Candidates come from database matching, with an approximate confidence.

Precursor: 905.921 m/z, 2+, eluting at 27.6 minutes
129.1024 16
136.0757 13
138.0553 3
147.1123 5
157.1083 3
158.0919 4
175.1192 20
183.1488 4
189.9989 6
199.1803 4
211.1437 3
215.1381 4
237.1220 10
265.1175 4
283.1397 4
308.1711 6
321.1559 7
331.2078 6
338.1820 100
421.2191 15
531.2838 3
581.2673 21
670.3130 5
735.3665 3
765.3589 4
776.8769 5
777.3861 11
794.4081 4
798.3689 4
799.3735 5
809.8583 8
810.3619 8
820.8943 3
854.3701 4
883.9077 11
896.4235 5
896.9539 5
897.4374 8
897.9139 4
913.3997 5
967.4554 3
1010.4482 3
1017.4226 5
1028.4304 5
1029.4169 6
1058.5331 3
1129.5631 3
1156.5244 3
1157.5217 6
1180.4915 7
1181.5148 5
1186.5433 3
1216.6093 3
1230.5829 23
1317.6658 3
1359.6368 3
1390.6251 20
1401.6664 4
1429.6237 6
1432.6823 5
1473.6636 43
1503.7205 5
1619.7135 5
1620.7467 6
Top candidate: TYRPLYYTGDQDYR [high, 99%]
Mods: none; Elemental formula: C82H115N21O26; Theoretical neutral mass: 1809.8322 Da; Share of listed intensity explained: 64%; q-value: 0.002; Stretches of unproven order: T1-Y2, P4-L5, G9-D10, Q11-D12
Annotated peaks:
  175.12 y1
  338.18 y2
  581.27 y4
  854.37 y7
  1017.42 y8
  1180.49 y9
  1390.63 y11
  265.12 b2
  421.22 b3
  1058.53 b8
  1230.58 b10
  1473.66 b12
  157.11 y1-18
  158.09 y1-17
  321.16 y2-17
  765.36 y12-17^2+
  777.39 b6-17
  1619.71 b13-17
  809.86 b13-18^2+
  810.36 b13-17^2+
  237.12 a2
  183.15 int(PL-28)
  211.14 int(PL)
  136.08 immonium Y

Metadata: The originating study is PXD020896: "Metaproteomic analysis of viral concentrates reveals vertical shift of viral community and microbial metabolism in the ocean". Metaproteomic study of seawater exoproteins (viral concentrates, 10 kDa to 0.2 µm) collected from the deep chlorophyll maximum (75 m), the upper mesopelagic (200 m) and the bathypelagic (3000 m) layers at one open-ocean station. It asks how viral and microbial extracellular proteins and their metabolic functions change with depth. Duplicate samples come from the chlorophyll maximum and single samples from each deeper layer. Recorded for this sample: organism: marine metagenome; material: seawater viral concentrate; extract: exoproteins 10 kDa to 0.2 µm, TCA/acetone precipitated. Protease used: trypsin. Instrument: Q Exactive; fragmentation: HCD.